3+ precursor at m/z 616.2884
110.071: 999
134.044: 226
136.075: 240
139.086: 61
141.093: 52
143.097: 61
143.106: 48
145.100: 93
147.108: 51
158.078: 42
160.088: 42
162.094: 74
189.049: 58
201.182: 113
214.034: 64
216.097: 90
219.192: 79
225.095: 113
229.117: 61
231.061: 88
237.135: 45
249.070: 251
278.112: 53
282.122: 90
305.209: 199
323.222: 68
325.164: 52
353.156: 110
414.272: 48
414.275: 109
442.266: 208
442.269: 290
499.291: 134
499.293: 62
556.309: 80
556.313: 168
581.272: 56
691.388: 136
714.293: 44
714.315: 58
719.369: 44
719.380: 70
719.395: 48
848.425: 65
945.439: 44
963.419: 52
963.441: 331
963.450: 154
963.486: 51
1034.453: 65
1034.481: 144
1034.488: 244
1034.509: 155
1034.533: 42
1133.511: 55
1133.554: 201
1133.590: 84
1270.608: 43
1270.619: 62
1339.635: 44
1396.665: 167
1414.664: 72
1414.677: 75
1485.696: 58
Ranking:
* [iTRAQ8plex]-HGGYEDAVHSGALDD (0.99)
Modified residues: an iTRAQ 8-plex tag on the N-terminus | Formula: C71[13C]7H115N22[15N]O29 | Calculated monoisotopic mass: 1845.8436 Da | Backbone bonds with an ion: 13 of 14 | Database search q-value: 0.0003 | Source protein: T-complex protein 1 subunit alpha (TCP1, A0ABI7Z4U7) | Protein's organism: Felis catus
Identified fragments:
110.071,Imm-H
134.044,y1
136.075,Imm-Y
216.097,internal SGA
229.117,internal LD
231.061,y2-H2O
237.135,internal VH
249.070,y2
278.112,internal GGY
282.122,internal HSG
353.156,internal HSGA
414.275,a1
442.269,b1
499.293,b2
556.313,b3
714.315,y7
719.380,b4
848.425,b5
945.439,b6-H2O
963.450,b6
1034.481,b7
1133.554,b8
1270.608,b9
1339.635,b10-H2O
1396.665,b11-H2O
1414.664,b11
1485.696,b12

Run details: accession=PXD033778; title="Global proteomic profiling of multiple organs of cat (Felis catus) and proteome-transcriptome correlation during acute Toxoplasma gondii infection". The sample was sourced from Felis catus. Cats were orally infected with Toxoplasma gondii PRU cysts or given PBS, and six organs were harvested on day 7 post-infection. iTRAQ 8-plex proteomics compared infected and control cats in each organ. Conditions of this sample: time: 7 days post-infection. Proteins were subjected to digestion with trypsin. The data come from TripleTOF 5600.